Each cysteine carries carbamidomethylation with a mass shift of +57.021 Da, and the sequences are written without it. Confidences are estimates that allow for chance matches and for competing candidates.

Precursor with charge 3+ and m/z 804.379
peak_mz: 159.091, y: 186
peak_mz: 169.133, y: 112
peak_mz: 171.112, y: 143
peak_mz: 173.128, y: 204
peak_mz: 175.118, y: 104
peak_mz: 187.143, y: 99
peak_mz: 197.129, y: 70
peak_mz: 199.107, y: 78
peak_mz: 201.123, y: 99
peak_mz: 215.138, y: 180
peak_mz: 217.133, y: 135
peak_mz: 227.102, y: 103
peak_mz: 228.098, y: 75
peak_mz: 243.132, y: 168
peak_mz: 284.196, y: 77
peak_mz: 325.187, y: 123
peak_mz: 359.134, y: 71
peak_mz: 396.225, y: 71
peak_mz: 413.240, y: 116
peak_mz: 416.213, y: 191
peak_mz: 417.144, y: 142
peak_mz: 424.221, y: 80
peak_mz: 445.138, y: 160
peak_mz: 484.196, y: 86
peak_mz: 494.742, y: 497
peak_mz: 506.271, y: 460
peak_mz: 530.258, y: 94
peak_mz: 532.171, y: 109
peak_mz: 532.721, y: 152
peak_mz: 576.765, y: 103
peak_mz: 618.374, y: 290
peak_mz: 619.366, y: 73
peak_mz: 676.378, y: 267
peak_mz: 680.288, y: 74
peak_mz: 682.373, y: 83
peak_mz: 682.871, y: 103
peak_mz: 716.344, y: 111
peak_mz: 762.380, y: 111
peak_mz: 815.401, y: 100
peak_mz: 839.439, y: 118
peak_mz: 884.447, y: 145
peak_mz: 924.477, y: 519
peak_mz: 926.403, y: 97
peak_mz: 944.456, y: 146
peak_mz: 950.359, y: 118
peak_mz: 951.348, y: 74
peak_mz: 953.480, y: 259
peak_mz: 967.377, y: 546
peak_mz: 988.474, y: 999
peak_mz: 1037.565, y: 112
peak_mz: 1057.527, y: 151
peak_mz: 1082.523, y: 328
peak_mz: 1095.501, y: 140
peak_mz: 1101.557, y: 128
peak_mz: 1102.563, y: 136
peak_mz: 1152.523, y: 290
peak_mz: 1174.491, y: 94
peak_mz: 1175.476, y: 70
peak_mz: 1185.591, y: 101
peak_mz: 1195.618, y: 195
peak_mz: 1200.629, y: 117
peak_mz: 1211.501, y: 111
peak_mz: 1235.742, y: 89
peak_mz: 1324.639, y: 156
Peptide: FLQM(+15.99)SDDNPFVIPEM(+15.99)EPTLR
Confidence: highly likely, 90%
Alternatives: none
Modified residues: oxidation on M4 and oxidation on M15; Monoisotopic mass: 2410.1185 Da; Explained intensity: 33%; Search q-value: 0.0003
Ions assigned: 175.118 [y1+]; 494.742 [y8++]; 762.380 [y6+]; 924.477 [y8-CH4SO+]; 950.359 [b8-NH3+]; 967.377 [b8+]; 988.474 [y8+]; 1037.565 [y9-CH4SO+]; 1101.557 [y9+]; 1102.563 [y9+ 13C]; 1200.629 [y10+]; 1211.501 [b10+]
Likely interfering peptide: AVIELENYGLPFSR, 2+, precursor 804.43. Ions: 171.112 [b2+]; 284.196 [b3+]; 413.240 [b4+]; 506.271 [y4+]; 676.378 [y6+]; 839.439 [y7+]; 953.480 [y8+]; 1082.523 [y9+]

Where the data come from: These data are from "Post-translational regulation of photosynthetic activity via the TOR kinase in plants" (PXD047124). Sample: Nicotiana benthamiana. Experimental condition: material: leaf; treatment: biotin labelling; time: 30 min; extract: streptavidin enrichment of biotinylated proteins. Digestion: trypsin. How were the spectra acquired? On Q Exactive, using HCD.